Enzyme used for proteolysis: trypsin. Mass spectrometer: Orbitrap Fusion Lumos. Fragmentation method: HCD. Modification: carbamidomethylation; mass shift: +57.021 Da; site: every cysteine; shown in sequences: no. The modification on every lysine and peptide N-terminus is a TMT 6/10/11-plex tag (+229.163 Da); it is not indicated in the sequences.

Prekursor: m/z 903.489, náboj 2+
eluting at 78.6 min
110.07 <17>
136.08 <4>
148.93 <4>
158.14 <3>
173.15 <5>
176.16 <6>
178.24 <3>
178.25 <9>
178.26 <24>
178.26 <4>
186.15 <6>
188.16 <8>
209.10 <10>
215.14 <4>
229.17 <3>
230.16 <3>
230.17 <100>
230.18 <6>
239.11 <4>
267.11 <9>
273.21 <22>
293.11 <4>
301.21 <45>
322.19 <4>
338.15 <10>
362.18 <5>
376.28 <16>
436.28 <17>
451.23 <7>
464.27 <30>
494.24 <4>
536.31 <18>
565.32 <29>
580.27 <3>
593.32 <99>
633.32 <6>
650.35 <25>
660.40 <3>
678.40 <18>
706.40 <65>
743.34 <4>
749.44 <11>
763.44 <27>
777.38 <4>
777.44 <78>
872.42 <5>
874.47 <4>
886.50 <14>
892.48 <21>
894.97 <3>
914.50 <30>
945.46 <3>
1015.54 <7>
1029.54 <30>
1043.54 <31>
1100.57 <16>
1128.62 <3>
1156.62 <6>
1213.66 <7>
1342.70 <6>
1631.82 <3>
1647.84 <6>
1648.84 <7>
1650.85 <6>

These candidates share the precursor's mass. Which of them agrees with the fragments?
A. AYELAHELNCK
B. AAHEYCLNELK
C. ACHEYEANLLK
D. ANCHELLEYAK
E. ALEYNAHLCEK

The peptide is AYELAHELNCK (A).

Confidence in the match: secure, 99%
Fragment annotation:
y(1)	376.28
y(2)	536.31
y(3)	650.35
y(4)	763.44
y(5)	892.48
y(6)	1029.54
y(7)	1100.57
y(8)	1213.66
y(9)	1342.70
b(1)	301.21
b(2)	464.27
b(3)	593.32
b(4)	706.40
b(5)	777.44
b(6)	914.50
b(7)	1043.54
b(8)	1156.62
y(3)-NH3	633.32
y(5)-H2O	874.47
a(1)	273.21
a(2)	436.28
a(3)	565.32
a(4)	678.40
a(5)	749.44
a(6)	886.50
a(7)	1015.54
a(8)	1128.62
precursor-NH3^2	894.97
internal AH	209.10
internal HE-CO	239.11
internal HE	267.11
internal YE	293.11
internal LAH	322.19
internal AHE	338.15
internal ELAH	451.23
internal HELN	494.24
imm. H	110.07
imm. Y	136.08
intact tag	230.17